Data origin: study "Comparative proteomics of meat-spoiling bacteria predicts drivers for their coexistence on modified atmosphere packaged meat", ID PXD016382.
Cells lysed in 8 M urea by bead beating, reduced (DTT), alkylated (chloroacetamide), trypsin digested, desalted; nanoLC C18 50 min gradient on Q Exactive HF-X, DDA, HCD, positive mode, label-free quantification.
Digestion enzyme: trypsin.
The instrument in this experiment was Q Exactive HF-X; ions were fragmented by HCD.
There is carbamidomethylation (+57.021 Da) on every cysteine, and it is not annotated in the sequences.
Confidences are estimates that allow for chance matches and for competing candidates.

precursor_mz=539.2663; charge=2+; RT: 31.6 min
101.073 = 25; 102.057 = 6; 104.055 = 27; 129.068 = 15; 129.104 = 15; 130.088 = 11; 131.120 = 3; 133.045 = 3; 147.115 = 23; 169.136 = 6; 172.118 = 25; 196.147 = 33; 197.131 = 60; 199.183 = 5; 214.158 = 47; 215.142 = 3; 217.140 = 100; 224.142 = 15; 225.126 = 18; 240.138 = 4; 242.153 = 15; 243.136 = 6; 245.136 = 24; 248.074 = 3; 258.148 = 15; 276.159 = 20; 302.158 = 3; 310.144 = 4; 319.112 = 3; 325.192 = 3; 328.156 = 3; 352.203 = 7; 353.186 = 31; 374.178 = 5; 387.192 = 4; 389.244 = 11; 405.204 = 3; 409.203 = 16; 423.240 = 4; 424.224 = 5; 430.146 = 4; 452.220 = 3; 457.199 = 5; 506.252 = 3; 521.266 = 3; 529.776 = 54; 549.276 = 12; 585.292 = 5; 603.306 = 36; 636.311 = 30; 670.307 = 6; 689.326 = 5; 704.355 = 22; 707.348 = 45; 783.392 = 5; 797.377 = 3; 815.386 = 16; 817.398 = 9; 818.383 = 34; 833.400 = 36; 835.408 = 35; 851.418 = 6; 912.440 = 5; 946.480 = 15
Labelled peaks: 147.115 = y1 | 276.159 = y2 | 405.204 = y3 | 506.252 = y4 | 603.306 = y5 | 302.158 = y5^2 | 704.355 = y6 | 833.400 = y7 | 946.480 = y8 | 245.136 = b2 | 374.178 = b3 | 129.104 = y1-H2O | 130.088 = y1-NH3 | 258.148 = y2-H2O | 387.192 = y3-H2O | 585.292 = y5-H2O | 815.386 = y7-H2O | 217.140 = a2 | 310.144 = internal ETP-H2O | 328.156 = internal ETP | 457.199 = internal PTEE | 102.057 = imm(E) | 104.055 = imm(M)
Rank 1: MLETPTEEK - very strong
Modifications: none; Molecular formula: C45H76N10O18S; Precursor error: +11.2 ppm; Matched intensity: 39%; Measured neutral mass: 1076.518 Da